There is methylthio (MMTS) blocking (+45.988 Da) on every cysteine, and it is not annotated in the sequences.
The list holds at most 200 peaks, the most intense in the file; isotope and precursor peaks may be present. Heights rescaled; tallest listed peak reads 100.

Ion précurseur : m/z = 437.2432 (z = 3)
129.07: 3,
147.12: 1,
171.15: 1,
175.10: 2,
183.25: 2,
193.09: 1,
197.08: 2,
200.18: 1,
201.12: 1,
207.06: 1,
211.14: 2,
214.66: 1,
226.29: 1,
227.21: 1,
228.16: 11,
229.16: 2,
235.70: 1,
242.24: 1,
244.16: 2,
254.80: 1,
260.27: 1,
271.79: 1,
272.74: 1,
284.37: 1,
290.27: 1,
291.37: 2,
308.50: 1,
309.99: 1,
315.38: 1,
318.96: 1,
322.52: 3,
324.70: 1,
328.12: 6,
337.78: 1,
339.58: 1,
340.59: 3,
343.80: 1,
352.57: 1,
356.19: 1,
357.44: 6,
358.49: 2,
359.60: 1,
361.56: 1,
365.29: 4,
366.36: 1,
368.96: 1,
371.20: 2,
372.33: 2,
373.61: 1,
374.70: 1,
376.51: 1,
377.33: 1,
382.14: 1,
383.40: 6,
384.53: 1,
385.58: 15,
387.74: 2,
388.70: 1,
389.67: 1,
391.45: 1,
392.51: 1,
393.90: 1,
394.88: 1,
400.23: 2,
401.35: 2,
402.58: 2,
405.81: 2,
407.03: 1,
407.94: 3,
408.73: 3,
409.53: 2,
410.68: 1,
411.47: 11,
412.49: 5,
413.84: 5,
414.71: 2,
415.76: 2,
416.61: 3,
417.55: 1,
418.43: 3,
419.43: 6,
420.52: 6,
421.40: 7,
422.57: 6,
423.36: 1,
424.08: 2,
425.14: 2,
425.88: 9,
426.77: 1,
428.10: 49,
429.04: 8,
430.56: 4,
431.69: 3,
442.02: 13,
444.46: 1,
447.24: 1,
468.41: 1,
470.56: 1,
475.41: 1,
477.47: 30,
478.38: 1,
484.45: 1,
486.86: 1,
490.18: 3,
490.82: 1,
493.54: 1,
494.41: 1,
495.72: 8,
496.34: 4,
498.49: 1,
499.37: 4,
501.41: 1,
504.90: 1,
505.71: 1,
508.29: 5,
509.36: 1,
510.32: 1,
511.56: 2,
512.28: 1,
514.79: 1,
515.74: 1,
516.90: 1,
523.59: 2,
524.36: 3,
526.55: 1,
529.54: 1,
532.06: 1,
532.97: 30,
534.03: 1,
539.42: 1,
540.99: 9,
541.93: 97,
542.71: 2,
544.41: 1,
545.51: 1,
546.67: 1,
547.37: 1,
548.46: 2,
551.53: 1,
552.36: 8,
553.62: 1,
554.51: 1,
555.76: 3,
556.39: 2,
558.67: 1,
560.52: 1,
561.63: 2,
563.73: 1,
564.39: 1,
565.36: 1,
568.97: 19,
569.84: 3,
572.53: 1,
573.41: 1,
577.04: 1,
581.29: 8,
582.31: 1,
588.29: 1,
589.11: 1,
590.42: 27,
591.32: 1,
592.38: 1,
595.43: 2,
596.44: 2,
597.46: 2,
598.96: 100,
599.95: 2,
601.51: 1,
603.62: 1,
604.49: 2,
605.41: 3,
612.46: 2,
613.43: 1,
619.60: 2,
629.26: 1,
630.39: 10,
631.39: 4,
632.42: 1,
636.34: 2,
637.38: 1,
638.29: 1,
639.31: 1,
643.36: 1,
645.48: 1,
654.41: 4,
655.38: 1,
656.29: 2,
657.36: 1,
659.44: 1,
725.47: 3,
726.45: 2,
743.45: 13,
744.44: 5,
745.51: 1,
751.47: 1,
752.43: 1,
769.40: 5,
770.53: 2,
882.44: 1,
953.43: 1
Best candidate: INEAIDLLHSGK
Estimated probability: 99%
Mods: none; Molecular formula: C57H96N16O19; Theoretical neutral mass: 1308.7038 Da; Matched intensity: 46%; Bond coverage: 4 of 11; Protein match: S-(hydroxymethyl)glutathione dehydrogenase (BEMITA_LOCUS9235, A0A9P0CF38); Residues: 355-366; Observed mass: 1308.708 Da; Stretches of unproven order: A4-D6, L7-K12
Peak annotations:
- 598.96: y11 2+
- 541.93: y10 2+
- 428.10: y4 or b4
- 477.47: y9 2+
- 532.97: y10-H2O 2+
- 385.58: y7 2+ or b7 2+
- 442.02: y8 2+ or b8 2+
- 228.16: b2
- 540.99: y5 or b5
- 654.41: y6
- 656.29: b6
- 655.38: y6 isotope
- 657.36: b6 isotope

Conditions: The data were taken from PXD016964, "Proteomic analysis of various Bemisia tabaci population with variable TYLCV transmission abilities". The sample was prepared from Bemisia tabaci. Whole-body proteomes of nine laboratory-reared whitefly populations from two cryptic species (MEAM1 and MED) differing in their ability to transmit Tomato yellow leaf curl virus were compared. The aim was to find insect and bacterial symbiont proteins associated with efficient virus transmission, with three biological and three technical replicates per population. Recorded for this sample: material: whole adult insects; medium: cotton seedlings. Digest: trypsin. Instrument: LTQ Orbitrap Velos. Fragments were measured at unit resolution, so match them within 0.5 m/z.